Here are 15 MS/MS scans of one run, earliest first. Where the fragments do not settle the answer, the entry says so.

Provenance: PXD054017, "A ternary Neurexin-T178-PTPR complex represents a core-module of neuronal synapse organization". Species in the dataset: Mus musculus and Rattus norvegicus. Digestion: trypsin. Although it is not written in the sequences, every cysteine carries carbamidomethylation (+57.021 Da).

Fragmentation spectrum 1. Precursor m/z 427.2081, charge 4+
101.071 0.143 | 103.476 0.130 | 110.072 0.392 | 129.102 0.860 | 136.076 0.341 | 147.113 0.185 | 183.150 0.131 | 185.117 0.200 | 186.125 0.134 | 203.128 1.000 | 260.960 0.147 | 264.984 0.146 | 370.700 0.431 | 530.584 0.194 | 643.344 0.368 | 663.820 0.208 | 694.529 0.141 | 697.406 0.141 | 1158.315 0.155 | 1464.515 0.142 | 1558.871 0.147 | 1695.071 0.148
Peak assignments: none
Ranking: none found

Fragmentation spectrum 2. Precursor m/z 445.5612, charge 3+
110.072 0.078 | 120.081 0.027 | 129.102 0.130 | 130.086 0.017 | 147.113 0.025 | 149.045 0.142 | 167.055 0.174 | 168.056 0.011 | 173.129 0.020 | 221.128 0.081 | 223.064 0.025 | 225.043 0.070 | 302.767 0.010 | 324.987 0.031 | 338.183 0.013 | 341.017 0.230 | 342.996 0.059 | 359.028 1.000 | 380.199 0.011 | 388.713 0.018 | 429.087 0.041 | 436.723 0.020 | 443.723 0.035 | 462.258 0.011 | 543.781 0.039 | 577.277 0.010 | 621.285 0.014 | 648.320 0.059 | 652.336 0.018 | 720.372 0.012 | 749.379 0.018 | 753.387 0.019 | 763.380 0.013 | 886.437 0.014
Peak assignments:
| m/z | ion |
|---|---|
| 147.113 | y1+ |
| 621.285 | y6+ |
| 749.379 | y7+ |
| 886.437 | y8+ |
| 443.723 | y8++ |
| 543.781 | y10++ |
| 129.102 | y1-H2O+ |
| 130.086 | y1-NH3+ |
| 221.128 | a2+ |
| 110.072 | immonium H |
| 120.081 | immonium F |
Ranking:
- TFSLHKNGSSEK: 0.90
Chemical formula: C57H91N17O20
Theoretical neutral mass: 1333.6626 Da

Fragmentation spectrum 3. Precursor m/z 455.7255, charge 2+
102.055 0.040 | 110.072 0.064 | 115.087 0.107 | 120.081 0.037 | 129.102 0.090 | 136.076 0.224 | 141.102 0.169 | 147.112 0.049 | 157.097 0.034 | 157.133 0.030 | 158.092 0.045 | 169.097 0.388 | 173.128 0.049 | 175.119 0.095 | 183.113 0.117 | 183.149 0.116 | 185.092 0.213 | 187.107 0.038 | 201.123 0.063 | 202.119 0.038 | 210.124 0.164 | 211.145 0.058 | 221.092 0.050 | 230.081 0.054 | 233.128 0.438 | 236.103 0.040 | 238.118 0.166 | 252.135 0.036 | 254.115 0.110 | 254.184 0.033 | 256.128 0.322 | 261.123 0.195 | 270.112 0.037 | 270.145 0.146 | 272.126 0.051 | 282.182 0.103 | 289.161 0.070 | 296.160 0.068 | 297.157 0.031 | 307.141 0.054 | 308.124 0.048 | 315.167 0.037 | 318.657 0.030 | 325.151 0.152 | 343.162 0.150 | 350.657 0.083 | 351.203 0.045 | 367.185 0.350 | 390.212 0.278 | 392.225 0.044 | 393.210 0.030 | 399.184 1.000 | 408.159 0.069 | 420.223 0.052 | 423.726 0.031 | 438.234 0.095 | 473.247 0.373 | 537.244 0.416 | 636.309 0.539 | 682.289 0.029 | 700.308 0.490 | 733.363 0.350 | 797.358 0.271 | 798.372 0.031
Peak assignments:
| m/z | ion |
|---|---|
| 175.119 | y1+ |
| 289.161 | y3+ |
| 390.212 | y4+ |
| 537.244 | y5+ |
| 700.308 | y6+ |
| 350.657 | y6++ |
| 797.358 | y7+ |
| 399.184 | y7++ |
| 211.145 | b2+ |
| 158.092 | y1-NH3+ |
| 473.247 | y5-CH4SO+ |
| 636.309 | y6-CH4SO+ |
| 318.657 | y6-CH4SO++ |
| 733.363 | y7-CH4SO+ |
| 367.185 | y7-CH4SO++ |
| 183.149 | a2+ |
| 423.726 | precursor-CH4SO++ |
| 408.159 | PYM[+15.9949] internal |
| 136.076 | immonium Y |
Ranking:
- IPYM[+15.9949]TGGR: 0.99
Chemical formula: C39H63N11O12S
Theoretical neutral mass: 909.4378 Da

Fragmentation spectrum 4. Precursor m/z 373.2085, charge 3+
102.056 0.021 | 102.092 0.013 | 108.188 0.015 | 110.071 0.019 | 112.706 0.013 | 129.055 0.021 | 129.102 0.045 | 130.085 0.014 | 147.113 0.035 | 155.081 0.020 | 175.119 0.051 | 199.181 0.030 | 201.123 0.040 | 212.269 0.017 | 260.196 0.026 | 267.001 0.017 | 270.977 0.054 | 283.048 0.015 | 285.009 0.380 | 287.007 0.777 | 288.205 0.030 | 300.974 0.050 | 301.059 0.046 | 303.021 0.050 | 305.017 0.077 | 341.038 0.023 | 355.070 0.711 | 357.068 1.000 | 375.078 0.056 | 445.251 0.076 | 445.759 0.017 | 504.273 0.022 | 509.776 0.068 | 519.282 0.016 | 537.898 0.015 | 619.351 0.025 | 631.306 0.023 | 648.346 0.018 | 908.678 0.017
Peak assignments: none
Ranking: not identified

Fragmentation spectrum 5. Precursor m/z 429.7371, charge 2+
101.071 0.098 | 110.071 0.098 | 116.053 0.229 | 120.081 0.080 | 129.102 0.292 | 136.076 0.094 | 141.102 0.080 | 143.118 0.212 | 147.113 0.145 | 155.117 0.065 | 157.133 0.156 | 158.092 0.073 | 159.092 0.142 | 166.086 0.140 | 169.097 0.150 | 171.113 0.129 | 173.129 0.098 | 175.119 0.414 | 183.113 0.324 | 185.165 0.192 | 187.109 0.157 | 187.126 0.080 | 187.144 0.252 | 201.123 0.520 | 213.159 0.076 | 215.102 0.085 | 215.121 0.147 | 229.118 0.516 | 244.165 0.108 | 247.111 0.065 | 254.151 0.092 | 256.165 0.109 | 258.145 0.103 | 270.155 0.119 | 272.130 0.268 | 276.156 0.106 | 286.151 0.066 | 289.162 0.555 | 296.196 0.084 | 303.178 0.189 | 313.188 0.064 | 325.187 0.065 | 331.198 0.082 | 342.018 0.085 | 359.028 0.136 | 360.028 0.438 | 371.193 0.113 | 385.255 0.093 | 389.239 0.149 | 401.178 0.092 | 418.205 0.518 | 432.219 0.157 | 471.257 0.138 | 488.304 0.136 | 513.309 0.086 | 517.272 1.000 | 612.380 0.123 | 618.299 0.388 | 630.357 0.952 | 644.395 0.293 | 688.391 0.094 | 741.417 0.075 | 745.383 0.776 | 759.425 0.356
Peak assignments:
| m/z | ion |
|---|---|
| 175.119 | y1+ |
| 289.162 | y2+ |
| 418.205 | y3+ |
| 517.272 | y4+ |
| 630.357 | y5+ |
| 745.383 | y6+ |
| 229.118 | b2+ |
| 158.092 | y1-NH3+ |
| 401.178 | y3-NH3+ |
| 201.123 | a2+ |
| 185.165 | IV-CO internal |
| 213.159 | IV internal |
Ranking:
- LDIVENR: 0.95
Chemical formula: C36H63N11O13
Theoretical neutral mass: 857.4607 Da

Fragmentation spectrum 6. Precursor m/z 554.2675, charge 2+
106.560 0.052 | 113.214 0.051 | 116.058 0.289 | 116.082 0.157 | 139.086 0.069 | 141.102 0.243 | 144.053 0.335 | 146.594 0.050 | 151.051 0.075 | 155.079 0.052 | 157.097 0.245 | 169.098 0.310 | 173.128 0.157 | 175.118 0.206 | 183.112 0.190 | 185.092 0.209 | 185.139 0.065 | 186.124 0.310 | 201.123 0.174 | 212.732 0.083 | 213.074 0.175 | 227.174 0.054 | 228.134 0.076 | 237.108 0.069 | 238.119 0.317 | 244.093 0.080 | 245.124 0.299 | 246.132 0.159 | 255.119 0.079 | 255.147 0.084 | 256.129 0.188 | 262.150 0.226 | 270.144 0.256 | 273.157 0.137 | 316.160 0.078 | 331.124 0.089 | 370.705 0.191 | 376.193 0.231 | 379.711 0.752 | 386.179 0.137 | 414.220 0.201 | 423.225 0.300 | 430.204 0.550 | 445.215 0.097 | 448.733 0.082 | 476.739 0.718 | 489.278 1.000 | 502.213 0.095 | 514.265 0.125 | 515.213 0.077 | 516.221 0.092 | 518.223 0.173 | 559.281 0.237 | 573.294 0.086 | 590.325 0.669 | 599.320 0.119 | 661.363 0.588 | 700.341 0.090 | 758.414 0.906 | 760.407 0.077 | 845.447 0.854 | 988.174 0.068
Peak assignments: none
Ranking: none found

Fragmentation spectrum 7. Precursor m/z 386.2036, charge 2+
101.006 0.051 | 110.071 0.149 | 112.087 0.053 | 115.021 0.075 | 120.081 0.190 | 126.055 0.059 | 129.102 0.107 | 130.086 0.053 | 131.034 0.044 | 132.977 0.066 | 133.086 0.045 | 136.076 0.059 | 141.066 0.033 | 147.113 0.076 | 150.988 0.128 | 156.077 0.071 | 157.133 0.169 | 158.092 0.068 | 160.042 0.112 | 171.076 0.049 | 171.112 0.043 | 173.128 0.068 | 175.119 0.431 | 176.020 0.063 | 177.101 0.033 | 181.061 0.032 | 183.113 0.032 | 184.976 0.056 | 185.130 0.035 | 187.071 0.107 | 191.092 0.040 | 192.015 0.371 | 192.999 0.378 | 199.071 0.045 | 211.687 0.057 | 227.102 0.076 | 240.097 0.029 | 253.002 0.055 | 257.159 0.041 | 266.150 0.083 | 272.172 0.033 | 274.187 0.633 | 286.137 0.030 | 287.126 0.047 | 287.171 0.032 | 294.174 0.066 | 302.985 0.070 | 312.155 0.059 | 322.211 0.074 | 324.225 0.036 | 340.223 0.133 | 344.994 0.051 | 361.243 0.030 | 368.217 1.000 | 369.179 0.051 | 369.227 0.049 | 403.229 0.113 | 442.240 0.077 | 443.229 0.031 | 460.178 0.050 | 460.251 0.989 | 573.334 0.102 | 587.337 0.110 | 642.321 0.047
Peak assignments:
| m/z | ion |
|---|---|
| 175.119 | y1+ |
| 274.187 | y2+ |
| 403.229 | y3+ |
| 460.251 | y4+ |
| 573.334 | y5+ |
| 287.171 | y5++ |
| 199.071 | b2+ |
| 312.155 | b3+ |
| 369.179 | b4+ |
| 158.092 | y1-NH3+ |
| 257.159 | y2-NH3+ |
| 442.240 | y4-H2O+ |
| 443.229 | y4-NH3+ |
| 181.061 | b2-H2O+ |
| 171.076 | a2+ |
| 286.137 | GEV internal |
| 112.087 | immonium R-NH3 |
Ranking:
- [-17.0265]-QSLGEVR: 0.99
Chemical formula: C32H54N10O12
Theoretical neutral mass: 770.3923 Da

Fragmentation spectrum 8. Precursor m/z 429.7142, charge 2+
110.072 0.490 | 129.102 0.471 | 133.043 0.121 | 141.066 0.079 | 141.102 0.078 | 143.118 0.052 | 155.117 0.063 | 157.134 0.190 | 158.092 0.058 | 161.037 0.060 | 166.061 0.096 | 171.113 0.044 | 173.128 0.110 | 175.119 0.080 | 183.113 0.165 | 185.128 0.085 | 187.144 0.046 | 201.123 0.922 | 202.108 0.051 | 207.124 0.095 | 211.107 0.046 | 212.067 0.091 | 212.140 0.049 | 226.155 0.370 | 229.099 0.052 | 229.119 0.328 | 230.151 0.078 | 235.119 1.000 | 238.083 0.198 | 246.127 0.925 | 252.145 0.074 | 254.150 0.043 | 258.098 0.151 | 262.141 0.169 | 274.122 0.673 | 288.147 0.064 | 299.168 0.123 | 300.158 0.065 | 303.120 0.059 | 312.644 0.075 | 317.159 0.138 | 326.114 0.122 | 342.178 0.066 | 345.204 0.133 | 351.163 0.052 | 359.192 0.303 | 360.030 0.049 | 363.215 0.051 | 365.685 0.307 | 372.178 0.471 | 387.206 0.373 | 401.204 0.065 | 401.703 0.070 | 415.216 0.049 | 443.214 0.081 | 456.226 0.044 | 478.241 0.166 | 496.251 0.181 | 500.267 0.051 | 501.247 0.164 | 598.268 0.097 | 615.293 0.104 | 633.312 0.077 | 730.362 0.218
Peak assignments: none
Ranking: unassigned

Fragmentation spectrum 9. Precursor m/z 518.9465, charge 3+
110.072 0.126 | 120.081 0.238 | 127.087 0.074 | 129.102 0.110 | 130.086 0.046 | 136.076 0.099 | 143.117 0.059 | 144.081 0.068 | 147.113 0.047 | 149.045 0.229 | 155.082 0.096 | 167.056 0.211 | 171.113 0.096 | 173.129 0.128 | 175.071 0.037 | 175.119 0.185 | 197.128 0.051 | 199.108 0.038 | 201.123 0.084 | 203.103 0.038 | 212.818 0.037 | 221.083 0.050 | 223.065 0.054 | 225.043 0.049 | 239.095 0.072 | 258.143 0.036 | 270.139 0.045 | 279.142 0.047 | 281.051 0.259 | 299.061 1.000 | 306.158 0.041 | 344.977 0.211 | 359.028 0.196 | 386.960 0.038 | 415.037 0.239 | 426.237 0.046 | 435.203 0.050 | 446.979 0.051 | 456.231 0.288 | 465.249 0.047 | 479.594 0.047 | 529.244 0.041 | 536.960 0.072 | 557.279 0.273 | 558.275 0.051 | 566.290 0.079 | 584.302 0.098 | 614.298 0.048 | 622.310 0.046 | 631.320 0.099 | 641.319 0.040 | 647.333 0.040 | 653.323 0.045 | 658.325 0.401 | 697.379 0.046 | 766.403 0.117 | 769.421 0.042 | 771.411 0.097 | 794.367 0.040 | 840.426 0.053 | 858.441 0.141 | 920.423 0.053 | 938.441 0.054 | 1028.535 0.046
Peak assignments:
| m/z | ion |
|---|---|
| 175.119 | y1+ |
| 456.231 | y4+ |
| 557.279 | y5+ |
| 279.142 | y5++ |
| 658.325 | y6+ |
| 771.411 | y7+ |
| 858.441 | y8+ |
| 1028.535 | y10+ |
| 199.108 | b2+ |
| 584.302 | b7+ |
| 697.379 | b8+ |
| 270.139 | y5-H2O++ |
| 840.426 | y8-H2O+ |
| 566.290 | b7-H2O+ |
| 766.403 | b9-H2O+ |
| 171.113 | a2+ |
| 258.143 | GIS internal |
| 426.237 | PGSAL internal |
| 110.072 | immonium H |
Ranking:
- TPGSALGISLTTGSHR: 0.99
Chemical formula: C65H111N21O23
Theoretical neutral mass: 1553.8162 Da

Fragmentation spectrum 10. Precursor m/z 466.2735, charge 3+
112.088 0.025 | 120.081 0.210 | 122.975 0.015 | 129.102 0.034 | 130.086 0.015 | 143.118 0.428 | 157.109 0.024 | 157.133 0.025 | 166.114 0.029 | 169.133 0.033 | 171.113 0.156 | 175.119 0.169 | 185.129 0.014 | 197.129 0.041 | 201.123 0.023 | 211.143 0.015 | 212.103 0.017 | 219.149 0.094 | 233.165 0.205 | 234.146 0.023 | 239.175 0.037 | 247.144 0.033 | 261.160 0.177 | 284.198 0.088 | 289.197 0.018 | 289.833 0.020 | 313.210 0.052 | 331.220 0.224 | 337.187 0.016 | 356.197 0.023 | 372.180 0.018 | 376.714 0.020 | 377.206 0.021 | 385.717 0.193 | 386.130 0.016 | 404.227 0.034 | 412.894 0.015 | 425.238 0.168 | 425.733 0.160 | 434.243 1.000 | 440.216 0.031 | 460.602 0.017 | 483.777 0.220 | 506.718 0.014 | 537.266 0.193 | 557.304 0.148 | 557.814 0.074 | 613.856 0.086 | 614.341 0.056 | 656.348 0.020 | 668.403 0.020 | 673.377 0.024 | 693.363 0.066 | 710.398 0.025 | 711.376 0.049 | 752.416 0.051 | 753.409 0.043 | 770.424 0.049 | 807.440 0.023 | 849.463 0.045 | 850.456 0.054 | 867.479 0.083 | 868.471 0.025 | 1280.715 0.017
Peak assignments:
| m/z | ion |
|---|---|
| 175.119 | y1+ |
| 331.220 | y2+ |
| 166.114 | y2++ |
| 673.377 | y5+ |
| 337.187 | y5++ |
| 770.424 | y6+ |
| 385.717 | y6++ |
| 867.479 | y7+ |
| 434.243 | y7++ |
| 483.777 | y8++ |
| 557.304 | y9++ |
| 613.856 | y10++ |
| 171.113 | b2+ |
| 284.198 | b3+ |
| 157.109 | y1-H2O+ |
| 313.210 | y2-H2O+ |
| 656.348 | y5-NH3+ |
| 752.416 | y6-H2O+ |
| 753.409 | y6-NH3+ |
| 376.714 | y6-H2O++ |
| 377.206 | y6-NH3++ |
| 849.463 | y7-H2O+ |
| 850.456 | y7-NH3+ |
| 425.238 | y7-H2O++ |
| 425.733 | y7-NH3++ |
| 143.118 | a2+ |
| 460.602 | precursor-NH3+++ |
| 169.133 | VP-CO internal |
| 197.129 | VP internal |
| 212.103 | PN internal |
| 219.149 | FV-CO internal |
| 233.165 | LF-CO internal |
| 247.144 | FV internal |
| 261.160 | LF internal |
| 440.216 | PNID internal |
| 537.266 | PPNID internal |
| 693.363 | PPNIDR internal |
| 112.088 | immonium R-NH3 |
| 120.081 | immonium F |
Ranking:
- GLLFVPPNIDRR: 0.99
Chemical formula: C64H105N19O16
Theoretical neutral mass: 1395.7987 Da

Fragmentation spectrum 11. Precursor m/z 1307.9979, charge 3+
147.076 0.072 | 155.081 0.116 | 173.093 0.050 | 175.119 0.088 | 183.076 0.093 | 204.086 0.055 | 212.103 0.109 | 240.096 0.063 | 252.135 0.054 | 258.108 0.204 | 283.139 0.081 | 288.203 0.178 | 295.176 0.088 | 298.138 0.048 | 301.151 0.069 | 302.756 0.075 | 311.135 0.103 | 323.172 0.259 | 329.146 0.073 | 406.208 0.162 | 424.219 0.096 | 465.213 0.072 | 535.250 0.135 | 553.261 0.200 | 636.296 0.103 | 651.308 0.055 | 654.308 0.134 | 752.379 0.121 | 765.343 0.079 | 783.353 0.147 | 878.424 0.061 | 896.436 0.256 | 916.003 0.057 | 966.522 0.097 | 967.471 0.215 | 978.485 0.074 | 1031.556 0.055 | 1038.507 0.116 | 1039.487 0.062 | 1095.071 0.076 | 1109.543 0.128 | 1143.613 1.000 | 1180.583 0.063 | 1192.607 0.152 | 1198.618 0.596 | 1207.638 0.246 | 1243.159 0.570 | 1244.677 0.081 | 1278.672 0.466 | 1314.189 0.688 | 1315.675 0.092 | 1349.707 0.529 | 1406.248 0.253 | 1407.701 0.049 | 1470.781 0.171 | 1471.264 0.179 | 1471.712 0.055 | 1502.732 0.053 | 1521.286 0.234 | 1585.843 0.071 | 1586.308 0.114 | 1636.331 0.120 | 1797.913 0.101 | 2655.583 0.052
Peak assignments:
| m/z | ion |
|---|---|
| 175.119 | y1+ |
| 288.203 | y2+ |
| 752.379 | y6+ |
| 978.485 | y8+ |
| 916.003 | y16++ |
| 966.522 | y17++ |
| 1095.071 | y20++ |
| 1143.613 | y21++ |
| 1207.638 | y22++ |
| 1243.159 | y23++ |
| 1278.672 | y24++ |
| 1314.189 | y25++ |
| 1349.707 | y26++ |
| 1406.248 | y27++ |
| 1470.781 | y28++ |
| 1585.843 | y30++ |
| 258.108 | b3+ |
| 329.146 | b4+ |
| 651.308 | b8+ |
| 1521.286 | b32++ |
| 1636.331 | b34++ |
| 1198.618 | y22-H2O++ |
| 183.076 | b2-H2O+ |
| 240.096 | b3-H2O+ |
| 311.135 | b4-H2O+ |
| 465.213 | b6-H2O+ |
| 173.093 | a2+ |
| 301.151 | a4+ |
| 155.081 | PG internal |
| 252.135 | PGP internal |
| 283.139 | QPG internal |
| 323.172 | APGP internal |
| 424.219 | PGPAT internal |
| 553.261 | PGPATE internal |
Ranking:
- EAGAPGPATETELAAAAQPGAETALTLQGLRPETAYELR: 0.99
Chemical formula: C169H273N47O60
Theoretical neutral mass: 3920.9756 Da

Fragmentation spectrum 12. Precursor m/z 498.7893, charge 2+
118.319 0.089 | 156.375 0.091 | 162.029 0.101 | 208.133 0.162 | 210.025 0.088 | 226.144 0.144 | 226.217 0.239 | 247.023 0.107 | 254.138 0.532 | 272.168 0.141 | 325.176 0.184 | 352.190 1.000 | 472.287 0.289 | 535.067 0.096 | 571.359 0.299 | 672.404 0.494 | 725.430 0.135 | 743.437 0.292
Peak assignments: none
Ranking: no confident match

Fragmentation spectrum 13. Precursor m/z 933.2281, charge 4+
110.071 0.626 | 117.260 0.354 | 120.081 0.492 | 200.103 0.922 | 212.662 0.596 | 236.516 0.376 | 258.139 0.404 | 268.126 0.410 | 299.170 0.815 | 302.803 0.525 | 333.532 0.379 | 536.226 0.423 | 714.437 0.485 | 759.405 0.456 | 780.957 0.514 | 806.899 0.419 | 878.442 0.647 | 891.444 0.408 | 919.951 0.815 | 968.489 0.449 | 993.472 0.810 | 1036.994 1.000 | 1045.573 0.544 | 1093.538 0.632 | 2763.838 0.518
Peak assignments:
| m/z | ion |
|---|---|
| 891.444 | y14++ |
| 919.951 | y15++ |
| 993.472 | y16++ |
| 1036.994 | y17++ |
| 1093.538 | y18++ |
| 200.103 | b2+ |
| 299.170 | b3+ |
| 110.071 | immonium H |
| 120.081 | immonium F |
Ranking:
- AQVLATSGIISPSTFALSFGGNPLHCNCELLWLR: 0.60

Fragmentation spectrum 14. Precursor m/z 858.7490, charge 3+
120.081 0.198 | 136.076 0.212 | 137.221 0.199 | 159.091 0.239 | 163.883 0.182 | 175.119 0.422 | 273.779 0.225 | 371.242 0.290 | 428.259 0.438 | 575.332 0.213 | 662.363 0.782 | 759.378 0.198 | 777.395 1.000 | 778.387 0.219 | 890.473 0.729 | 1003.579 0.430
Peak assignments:
| m/z | ion |
|---|---|
| 175.119 | y1+ |
| 371.242 | y3+ |
| 428.259 | y4+ |
| 575.332 | y5+ |
| 662.363 | y6+ |
| 777.395 | y7+ |
| 890.473 | y8+ |
| 759.378 | y7-H2O+ |
| 120.081 | immonium F |
Ranking:
- EELM[+15.9949]TSSSFDSLEVLLDSFGPVR: 0.90
Chemical formula: C112H176N26O41S
Theoretical neutral mass: 2573.2207 Da

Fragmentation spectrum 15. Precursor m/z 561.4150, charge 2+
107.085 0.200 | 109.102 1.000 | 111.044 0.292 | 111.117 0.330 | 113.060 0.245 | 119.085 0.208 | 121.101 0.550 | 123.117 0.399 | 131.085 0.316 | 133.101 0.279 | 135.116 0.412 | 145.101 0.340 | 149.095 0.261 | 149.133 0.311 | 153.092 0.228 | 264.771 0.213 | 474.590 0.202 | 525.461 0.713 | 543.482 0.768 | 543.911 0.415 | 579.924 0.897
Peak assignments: none
Ranking: no peptide assigned